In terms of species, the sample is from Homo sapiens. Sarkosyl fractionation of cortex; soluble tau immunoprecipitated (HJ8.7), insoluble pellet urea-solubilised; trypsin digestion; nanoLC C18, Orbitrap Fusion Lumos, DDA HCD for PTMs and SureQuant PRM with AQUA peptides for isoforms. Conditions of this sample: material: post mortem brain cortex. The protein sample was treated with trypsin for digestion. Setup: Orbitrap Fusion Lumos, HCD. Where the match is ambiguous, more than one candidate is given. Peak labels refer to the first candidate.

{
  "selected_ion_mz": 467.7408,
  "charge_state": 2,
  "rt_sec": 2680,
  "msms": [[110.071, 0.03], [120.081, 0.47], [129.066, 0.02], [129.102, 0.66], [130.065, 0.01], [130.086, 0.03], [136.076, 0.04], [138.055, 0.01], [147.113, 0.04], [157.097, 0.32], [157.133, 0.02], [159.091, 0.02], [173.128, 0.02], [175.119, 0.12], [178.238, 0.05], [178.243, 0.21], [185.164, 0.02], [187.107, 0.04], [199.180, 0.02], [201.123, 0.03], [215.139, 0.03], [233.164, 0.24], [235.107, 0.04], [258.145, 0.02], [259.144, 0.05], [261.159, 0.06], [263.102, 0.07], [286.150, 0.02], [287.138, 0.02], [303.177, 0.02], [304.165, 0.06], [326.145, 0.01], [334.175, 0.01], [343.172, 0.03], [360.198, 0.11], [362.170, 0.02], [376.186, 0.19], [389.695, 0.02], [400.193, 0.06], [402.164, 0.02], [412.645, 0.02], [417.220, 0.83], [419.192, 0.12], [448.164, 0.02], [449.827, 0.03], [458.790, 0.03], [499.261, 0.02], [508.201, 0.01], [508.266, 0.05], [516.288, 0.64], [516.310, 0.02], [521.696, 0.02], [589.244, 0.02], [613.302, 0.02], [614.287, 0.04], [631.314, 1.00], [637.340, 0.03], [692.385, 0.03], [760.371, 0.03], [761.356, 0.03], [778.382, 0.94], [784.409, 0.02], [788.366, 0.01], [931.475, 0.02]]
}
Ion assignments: 631.314 -> y(6); 778.382 -> y(7); 417.220 -> y(4); 129.102 -> a(1); 516.288 -> y(5); 120.081 -> imm F; 157.097 -> b(1); 419.192 -> b(3); 175.119 -> y(1); 360.198 -> y(3); 263.102 -> FD internal; 304.165 -> b(2); 400.193 -> y(4)-NH3; 614.287 -> b(6)-H2O; 235.107 -> FD-CO internal; 761.356 -> y(7)-NH3; 343.172 -> y(3)-NH3; 389.695 -> y(7)++; 499.261 -> y(5)-NH3; 613.302 -> y(6)-H2O; 362.170 -> FDV internal; 303.177 -> y(2)
Assignment: [+43.0058]-LFDVGGQR [85%]
Elemental formula: C40H63N13O13 | Precursor error: +0.2 ppm | Bond coverage: 7 of 7 | Taxon: Homo sapiens | Precursor neutral mass: 933.467 Da